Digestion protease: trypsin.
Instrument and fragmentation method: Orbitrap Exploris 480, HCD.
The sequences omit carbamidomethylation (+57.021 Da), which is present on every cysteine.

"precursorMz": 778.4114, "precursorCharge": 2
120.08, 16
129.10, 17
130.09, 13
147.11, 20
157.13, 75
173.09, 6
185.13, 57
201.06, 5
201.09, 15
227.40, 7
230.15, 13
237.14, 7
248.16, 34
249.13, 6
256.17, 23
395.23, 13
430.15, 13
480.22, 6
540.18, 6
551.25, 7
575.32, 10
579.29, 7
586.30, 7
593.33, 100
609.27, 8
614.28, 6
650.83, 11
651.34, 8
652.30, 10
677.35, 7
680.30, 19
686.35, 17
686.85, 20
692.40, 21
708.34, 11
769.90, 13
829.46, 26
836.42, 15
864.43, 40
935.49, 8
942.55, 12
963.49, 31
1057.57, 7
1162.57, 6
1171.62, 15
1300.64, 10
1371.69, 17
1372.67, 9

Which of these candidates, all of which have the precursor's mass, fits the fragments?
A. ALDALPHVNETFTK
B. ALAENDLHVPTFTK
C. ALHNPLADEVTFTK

ALAENDLHVPTFTK, option B. Match counts for b and y ions: 7 for A, 19 for B and 6 for C.

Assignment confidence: 0.99
Fragment annotation: 147.11 [y1]; 248.16 [y2]; 395.23 [y3]; 593.33 [y5]; 692.40 [y6]; 829.46 [y7]; 942.55 [y8]; 1057.57 [y9]; 1171.62 [y10]; 586.30 [y10(2+)]; 1300.64 [y11]; 650.83 [y11(2+)]; 1371.69 [y12]; 686.35 [y12(2+)]; 185.13 [b2]; 256.17 [b3]; 614.28 [b6]; 864.43 [b8]; 963.49 [b9]; 129.10 [y1-18]; 130.09 [y1-17]; 230.15 [y2-18]; 575.32 [y5-18]; 677.35 [y12-18(2+)]; 157.13 [a2]; 836.42 [a8]; 769.90 [precursor-17(2+)]; 173.09 [int(AE-28)]; 201.09 [int(AE)]; 249.13 [int(TF)]; 430.15 [int(AEND)]; 480.22 [int(NDLH)]; 120.08 [imm. F]; 686.85 [y12(2+) M+1]